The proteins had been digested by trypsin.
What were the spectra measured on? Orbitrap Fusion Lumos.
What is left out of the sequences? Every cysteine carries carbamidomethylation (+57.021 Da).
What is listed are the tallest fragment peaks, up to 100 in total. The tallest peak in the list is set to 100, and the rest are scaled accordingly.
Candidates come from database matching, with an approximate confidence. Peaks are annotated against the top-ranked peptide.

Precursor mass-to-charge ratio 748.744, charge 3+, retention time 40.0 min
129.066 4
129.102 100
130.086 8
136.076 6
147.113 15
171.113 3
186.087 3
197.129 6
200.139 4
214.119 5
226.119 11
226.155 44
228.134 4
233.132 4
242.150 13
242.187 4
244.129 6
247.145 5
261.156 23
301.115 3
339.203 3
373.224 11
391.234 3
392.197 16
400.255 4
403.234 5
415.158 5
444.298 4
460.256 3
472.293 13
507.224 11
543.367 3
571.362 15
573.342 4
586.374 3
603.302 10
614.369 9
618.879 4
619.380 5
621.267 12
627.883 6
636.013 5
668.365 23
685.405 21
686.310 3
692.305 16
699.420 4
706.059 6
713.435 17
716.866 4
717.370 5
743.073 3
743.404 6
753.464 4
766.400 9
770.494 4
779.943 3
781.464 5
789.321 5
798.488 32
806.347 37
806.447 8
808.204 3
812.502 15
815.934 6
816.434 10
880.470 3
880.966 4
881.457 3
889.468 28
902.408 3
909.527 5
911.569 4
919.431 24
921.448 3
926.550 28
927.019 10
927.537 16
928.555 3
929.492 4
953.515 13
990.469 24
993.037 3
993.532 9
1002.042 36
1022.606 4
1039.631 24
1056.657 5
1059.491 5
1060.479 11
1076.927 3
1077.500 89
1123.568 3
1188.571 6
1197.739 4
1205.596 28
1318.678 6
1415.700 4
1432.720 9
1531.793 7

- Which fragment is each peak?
    147.113 y1
  261.156 y2
  392.197 y3
  507.224 y4
  621.267 y5
  692.305 y6
  806.347 y7
  919.431 y8
  990.469 y9
  1077.500 y10
  1205.596 y11
  603.302 y11^2+
  1318.678 y12
  1432.720 y13
  716.866 y13^2+
  1531.793 y14
  766.400 y14^2+
  815.934 y15^2+
  889.468 y16^2+
  953.515 y17^2+
  1002.042 y18^2+
  668.365 y18^3+
  706.059 y19^3+
  129.066 b2
  242.150 b3
  339.203 b4
  614.369 b6
  713.435 b7
  812.502 b8
  926.550 b9
  1039.631 b10
  627.883 b12^2+
  927.019 b18^2+
  129.102 y1-H2O
  130.086 y1-NH3
  244.129 y2-NH3
  789.321 y7-NH3
  902.408 y8-NH3
  1059.491 y10-H2O
  1060.479 y10-NH3
  1188.571 y11-NH3
  1415.700 y13-NH3
  880.470 y16-H2O^2+
  993.037 y18-H2O^2+
  993.532 y18-NH3^2+
  909.527 b9-NH3
  1022.606 b10-NH3
  618.879 b12-H2O^2+
  586.374 a6
  743.073 parent-NH3^3+
  186.087 int(NA)
  200.139 int(NI-CO)
  214.119 int(VN)
  226.155 int(PK)
  228.134 int(NI)
  242.187 int(IK)
  247.145 int(FV)
  301.115 int(AND)
  373.224 int(PKF)
  400.255 int(IKSA)
  415.158 int(NAND)
  460.256 int(FVVN)
  472.293 int(PKFV)
  571.362 int(PKFVV)
  685.405 int(PKFVVN)
  619.380 b12-H2O^2+ 13C
  717.370 y13^2+ 13C
  743.404 parent-NH3^3+ 13C
  816.434 y15^2+ 13C
  880.966 y16-H2O^2+ 13C

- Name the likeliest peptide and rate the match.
  GALPKFVVNIKSALNANDMNK
Confidence: high, 99%